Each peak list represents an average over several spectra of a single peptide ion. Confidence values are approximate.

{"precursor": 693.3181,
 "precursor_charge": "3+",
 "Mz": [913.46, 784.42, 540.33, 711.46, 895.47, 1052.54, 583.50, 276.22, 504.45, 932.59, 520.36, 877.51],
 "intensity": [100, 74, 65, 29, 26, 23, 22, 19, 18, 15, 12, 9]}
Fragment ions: 540.33 -> y4 | 784.42 -> y6 +ED | 913.46 -> y7 +E | 711.46 -> b6 | 1052.54 -> b9 +LNN | 583.50 -> b10(2+) +L | 895.47 -> y7-H2O | 520.36 -> a5
Shortlist:
* SSHVHYLNNLEEDAMYR (90%)
Mods: none | Matched intensity: 85% | Bonds covered: 5 of 16 | Order taken from the database: S1-Y6, L7-N9, E12-D13, A14-R17

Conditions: Species sampled: Zea mays. Fragmentation was done with HCD. MS2 resolution: low (0.5 m/z tolerance).